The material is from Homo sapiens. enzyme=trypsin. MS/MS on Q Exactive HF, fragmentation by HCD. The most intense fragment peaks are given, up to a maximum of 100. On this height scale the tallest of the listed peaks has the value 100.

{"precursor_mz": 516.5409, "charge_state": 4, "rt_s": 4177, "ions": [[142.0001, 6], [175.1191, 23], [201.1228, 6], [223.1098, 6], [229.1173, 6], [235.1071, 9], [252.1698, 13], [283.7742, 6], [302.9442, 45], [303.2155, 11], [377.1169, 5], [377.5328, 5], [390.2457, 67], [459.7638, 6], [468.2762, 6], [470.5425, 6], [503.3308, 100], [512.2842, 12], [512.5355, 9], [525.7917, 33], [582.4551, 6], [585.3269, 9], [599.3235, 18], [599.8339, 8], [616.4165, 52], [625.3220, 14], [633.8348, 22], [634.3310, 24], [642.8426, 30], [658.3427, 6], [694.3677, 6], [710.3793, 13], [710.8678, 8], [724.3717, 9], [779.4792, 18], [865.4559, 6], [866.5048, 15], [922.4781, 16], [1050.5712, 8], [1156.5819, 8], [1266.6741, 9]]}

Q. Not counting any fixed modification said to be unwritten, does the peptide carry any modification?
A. No, nothing to report.

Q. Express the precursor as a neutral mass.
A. In daltons, 2062.134, from (m/z − 1.00728) × 4.

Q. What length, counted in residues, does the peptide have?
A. It has 17 residues.

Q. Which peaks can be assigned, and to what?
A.
m/z 175.1191: y1
m/z 201.1228: internal LS
m/z 229.1173: internal ID
m/z 235.1071: internal FS
m/z 252.1698: y4^2
m/z 303.2155: y2
m/z 390.2457: y3
m/z 459.7638: b8-NH3^2
m/z 468.2762: b8^2
m/z 503.3308: y4
m/z 512.2842: precursor-NH3^4
m/z 512.5355: precursor-NH3^4+i
m/z 525.7917: b9^2
m/z 599.3235: b10^2
m/z 616.4165: y5
m/z 633.8348: b11-H2O^2
m/z 634.3310: b11-NH3^2
m/z 642.8426: b11^2
m/z 724.3717: b12^2
m/z 779.4792: y6
m/z 866.5048: y7
m/z 1050.5712: b9
m/z 1266.6741: b11-H2O

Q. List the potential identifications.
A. KGYGRFLIDFSYLLSKR
Confidence: 0.99

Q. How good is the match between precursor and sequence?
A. The m/z calculates to 516.5414, so the error is -0.9 ppm.

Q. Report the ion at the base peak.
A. The peak at m/z 503.3308 belongs to y4, i.e. the last 4 residues (LSKR), charge 1+.

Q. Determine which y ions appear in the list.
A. y1, y2, y3, y4, y5, y6 and y7.

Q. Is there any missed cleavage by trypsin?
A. 3, C-terminal to K1, R5 and K16.